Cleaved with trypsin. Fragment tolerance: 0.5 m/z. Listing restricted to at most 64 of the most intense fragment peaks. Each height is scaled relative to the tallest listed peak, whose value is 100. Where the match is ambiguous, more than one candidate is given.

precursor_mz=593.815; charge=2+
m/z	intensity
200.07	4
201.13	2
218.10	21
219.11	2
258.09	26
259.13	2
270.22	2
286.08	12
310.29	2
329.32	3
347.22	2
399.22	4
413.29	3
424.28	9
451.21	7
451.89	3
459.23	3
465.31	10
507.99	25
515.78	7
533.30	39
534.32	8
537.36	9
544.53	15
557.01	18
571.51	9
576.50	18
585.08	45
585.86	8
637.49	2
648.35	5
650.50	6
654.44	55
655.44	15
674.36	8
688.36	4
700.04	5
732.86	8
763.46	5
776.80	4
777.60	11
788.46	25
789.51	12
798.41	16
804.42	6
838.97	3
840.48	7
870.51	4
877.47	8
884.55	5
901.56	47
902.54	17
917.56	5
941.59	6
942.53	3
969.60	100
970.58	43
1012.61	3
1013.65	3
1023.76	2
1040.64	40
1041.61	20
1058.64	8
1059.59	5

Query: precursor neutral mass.
The m/z less the proton mass (1.00728), all multiplied by 2, is 1185.615 Da.

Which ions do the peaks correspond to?
258.09 a2
286.08 b2
310.29 y2
399.22 b3
424.28 y3
507.99 y8++
537.36 y4
585.08 parent-H2O++
650.50 b5
674.36 y5
763.46 b6
788.46 y6
789.51 y6 13C
877.47 b7
884.55 y7-NH3
901.56 y7
902.54 y7 13C
1012.61 a8
1040.64 b8
1041.61 b8 13C

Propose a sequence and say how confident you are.
[Carbamidomethyl]-DIINHLNYK [probable]

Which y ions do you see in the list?
y2, y3, y4, y5, y6, y7 and y8.

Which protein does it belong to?
Transcriptional regulator SarA (sarA, A6QES8), residues 55 to 63.